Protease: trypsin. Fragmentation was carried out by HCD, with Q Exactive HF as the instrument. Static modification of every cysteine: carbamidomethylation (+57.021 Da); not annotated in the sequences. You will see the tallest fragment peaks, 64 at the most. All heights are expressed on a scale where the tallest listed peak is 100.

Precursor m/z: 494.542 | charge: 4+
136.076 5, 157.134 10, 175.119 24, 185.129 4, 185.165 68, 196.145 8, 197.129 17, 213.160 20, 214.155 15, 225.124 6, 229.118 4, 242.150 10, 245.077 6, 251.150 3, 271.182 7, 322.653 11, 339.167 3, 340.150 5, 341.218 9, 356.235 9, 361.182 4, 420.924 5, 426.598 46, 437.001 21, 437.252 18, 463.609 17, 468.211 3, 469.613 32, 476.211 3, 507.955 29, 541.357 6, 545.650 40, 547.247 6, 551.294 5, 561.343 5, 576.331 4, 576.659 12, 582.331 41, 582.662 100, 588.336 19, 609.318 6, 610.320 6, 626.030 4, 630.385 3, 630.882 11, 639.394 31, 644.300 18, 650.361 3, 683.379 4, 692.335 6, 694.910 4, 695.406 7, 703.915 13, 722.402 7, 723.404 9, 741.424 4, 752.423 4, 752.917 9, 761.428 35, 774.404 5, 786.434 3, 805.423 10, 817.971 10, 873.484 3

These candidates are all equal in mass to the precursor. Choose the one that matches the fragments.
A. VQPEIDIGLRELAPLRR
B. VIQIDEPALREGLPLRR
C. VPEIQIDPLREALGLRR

B - VIQIDEPALREGLPLRR. Count the b and y ions that match: 4 for A, 16 for B and 3 for C.

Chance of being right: 0.99
Labelled peaks: y1 +R 175.119, y4 +PLR 541.357, y4²⁺ 271.182, y6²⁺ +GL 356.235, y11²⁺ 639.394, y11³⁺ 426.598, y12²⁺ +E 703.915, y12³⁺ 469.613, y13²⁺ +D 761.428, y13³⁺ 507.955, y14²⁺ +I 817.971, y14³⁺ 545.650, y15³⁺ +Q 588.336, y16³⁺ +I 626.030, b2 +VI 213.160, b3 +Q 341.218, y11-H2O²⁺ 630.385, y11-NH3²⁺ 630.882, y12-H2O²⁺ 694.910, y12-NH3²⁺ 695.406, y13-H2O²⁺ 752.423, y13-NH3²⁺ 752.917, y15-NH3²⁺ 873.484, a2 185.165, AL-CO internal 157.134, AL internal 185.129, IQ-CO internal 214.155, ID internal 229.118, IQ internal 242.150, DE internal 245.077